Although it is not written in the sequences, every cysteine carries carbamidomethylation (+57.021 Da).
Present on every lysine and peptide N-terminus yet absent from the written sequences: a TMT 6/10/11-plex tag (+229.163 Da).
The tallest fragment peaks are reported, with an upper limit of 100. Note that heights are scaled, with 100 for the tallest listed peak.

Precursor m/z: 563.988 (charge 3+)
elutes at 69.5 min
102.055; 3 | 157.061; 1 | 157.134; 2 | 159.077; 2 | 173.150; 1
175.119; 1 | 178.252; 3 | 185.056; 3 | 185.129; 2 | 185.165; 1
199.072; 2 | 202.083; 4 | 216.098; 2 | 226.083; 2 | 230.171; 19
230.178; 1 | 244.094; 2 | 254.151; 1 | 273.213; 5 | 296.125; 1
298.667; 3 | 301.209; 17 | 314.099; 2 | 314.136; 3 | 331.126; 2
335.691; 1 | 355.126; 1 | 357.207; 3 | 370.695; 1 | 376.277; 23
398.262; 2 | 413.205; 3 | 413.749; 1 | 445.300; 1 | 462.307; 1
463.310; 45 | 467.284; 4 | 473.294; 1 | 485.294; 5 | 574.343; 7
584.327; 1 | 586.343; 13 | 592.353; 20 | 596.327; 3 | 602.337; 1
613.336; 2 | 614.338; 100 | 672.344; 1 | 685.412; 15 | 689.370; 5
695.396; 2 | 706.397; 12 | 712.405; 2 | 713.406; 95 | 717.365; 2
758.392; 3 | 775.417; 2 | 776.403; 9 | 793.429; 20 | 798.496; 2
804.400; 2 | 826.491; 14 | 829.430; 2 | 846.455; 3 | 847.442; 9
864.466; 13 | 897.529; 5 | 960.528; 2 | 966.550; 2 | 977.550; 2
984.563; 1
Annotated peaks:
m/z 102.055: E immonium
m/z 157.134: internal IA-CO
m/z 159.077: internal AS
m/z 185.129: internal IA
m/z 202.083: internal SN
m/z 216.098: internal NE-CO
m/z 226.083: internal NE-H2O
m/z 230.171: intact tag
m/z 244.094: internal NE
m/z 273.213: a1
m/z 296.125: internal PSE-H2O
m/z 301.209: b1
m/z 314.136: internal PSE
m/z 331.126: internal SNE
m/z 376.277: y1
m/z 398.262: b2
m/z 413.205: internal PSEV
m/z 445.300: y2-H2O
m/z 463.310: y2
m/z 467.284: b3-H2O
m/z 485.294: b3
m/z 574.343: y3-H2O
m/z 586.343: a4
m/z 592.353: y3
m/z 596.327: b4-H2O
m/z 614.338: b4
m/z 685.412: a5
m/z 689.370: y4-NH3
m/z 695.396: b5-H2O
m/z 706.397: y4
m/z 713.406: b5
m/z 775.417: y5-H2O
m/z 776.403: y5-NH3
m/z 793.429: y5
m/z 798.496: a6
m/z 826.491: b6
m/z 846.455: y6-H2O
m/z 847.442: y6-NH3
m/z 864.466: y6
m/z 897.529: b7
m/z 960.528: y7-NH3
m/z 966.550: b8-H2O
m/z 977.550: y7
m/z 984.563: b8
Match: APSEVIASNESK
Match confidence: 99%
Alternative assignments: -
Molecular formula: C67[13C]8H126N16[15N]2O25 | Explained intensity: 92% | Protein match: Putative cell wall binding repeat 2-containing protein (Dhaf_4483, B8FWI6) | Residues: 633-644 | Organism: Desulfitobacterium hafniense | Order taken from the database: none

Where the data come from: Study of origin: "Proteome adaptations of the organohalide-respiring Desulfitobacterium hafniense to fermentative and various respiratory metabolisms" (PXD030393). Organism of origin: Desulfitobacterium hafniense DCB-2. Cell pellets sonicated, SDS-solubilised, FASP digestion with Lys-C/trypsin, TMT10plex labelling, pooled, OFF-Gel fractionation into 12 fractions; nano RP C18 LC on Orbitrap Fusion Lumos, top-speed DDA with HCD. Sample conditions: strain: DCB-2; material: cells; extract: OFF-Gel peptide fraction; fraction: 02. The enzyme used for digestion was trypsin. Tandem mass spectra were obtained on Orbitrap Fusion Lumos by means of HCD fragmentation.